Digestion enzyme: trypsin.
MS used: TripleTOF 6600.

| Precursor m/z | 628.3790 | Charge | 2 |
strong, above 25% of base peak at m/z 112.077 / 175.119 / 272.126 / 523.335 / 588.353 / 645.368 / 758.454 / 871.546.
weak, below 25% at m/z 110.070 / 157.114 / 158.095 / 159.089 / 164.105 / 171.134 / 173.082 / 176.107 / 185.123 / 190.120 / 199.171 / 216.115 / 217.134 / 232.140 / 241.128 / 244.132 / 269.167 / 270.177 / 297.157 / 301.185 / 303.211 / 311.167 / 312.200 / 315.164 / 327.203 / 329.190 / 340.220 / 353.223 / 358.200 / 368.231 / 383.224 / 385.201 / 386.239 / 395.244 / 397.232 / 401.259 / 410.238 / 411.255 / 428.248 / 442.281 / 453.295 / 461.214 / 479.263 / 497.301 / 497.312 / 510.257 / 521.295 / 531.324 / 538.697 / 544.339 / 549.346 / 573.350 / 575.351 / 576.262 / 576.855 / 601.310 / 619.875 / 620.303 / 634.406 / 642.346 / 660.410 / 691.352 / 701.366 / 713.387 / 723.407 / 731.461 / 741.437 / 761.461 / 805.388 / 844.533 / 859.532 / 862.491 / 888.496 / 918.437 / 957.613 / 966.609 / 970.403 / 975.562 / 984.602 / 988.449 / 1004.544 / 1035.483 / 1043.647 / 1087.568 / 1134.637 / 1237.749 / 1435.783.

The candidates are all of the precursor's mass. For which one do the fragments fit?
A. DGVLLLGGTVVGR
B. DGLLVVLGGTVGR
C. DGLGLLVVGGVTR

DGVLLLGGTVVGR (A).

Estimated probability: 0.90
Marked peaks: b3 272.126, y7 645.368, y8 758.454, y9 871.546, y1 175.119, y6 588.353, a3 244.132, int. GGTV 315.164, y10 984.602, y1-NH3 158.095, b4 385.201, y2 232.140, y5 531.324, y8-NH3 741.437, y10-H2O 966.609